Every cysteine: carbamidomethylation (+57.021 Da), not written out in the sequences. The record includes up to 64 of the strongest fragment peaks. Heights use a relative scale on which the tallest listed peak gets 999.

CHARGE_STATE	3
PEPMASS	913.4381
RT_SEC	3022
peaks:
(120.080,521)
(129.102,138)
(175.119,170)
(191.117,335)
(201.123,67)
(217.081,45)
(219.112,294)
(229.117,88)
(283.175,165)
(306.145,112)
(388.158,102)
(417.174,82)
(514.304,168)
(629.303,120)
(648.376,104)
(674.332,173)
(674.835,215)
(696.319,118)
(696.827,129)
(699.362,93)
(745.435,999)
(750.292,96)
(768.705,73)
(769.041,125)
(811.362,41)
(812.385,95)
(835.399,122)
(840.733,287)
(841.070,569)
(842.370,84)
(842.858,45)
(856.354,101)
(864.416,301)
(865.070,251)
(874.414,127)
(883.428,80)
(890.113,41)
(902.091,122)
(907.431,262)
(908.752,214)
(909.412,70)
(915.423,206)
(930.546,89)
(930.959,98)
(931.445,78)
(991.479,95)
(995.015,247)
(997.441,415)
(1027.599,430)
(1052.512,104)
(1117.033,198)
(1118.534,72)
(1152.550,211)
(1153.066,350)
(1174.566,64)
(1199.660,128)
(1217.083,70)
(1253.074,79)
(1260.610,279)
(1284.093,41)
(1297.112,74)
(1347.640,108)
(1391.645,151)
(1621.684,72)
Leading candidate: FASEAEDKIREDCCPGKPLNVFR
Estimated probability: 99%
Alternatives: n/a
Modifications: only the fixed ones
Precursor mass error: -1.0 ppm
Intensity explained: 70%
Bonds covered: 15 of 22
From protein: Leucine--tRNA ligase, cytoplasmic (LARS1, Q9P2J5)
Protein's organism: Homo sapiens
Identified fragments: immonium F (120.080); y1 (175.119); a2 (191.117); int SE (217.081); b2 (219.112); int PGK (283.175); b3 (306.145); b4-H2O (417.174); y9²⁺ (514.304); y5 (648.376); y11²⁺ (674.332); y11²⁺+i (674.835); b12²⁺ (696.319); y6 (745.435); b7 (750.292); y21³⁺ (840.733); y21³⁺+i (841.070); b14²⁺ (856.354); y22³⁺ (864.416); y14²⁺ (874.414); precursor-H2O³⁺ (907.431); y8 (930.546); y15²⁺ (930.959); b9 (991.479); y16²⁺ (995.015); b17²⁺ (997.441); y9 (1027.599); y17²⁺ (1052.512); y18²⁺ (1117.033); y19²⁺ (1152.550); y20²⁺ (1217.083); y21²⁺ (1260.610); y11 (1347.640); b12 (1391.645)

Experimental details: Source organism: Homo sapiens. Conditions of this sample: extract: whole proteome; method: triplex SILAC (light/medium/heavy), basic reversed-phase fractionation, Q Exactive; silac mix: light lenalidomide 1 uM, medium lenalidomide 10 uM, heavy DMSO; fraction: 06. The digesting enzyme was trypsin. Precursors were fragmented using HCD.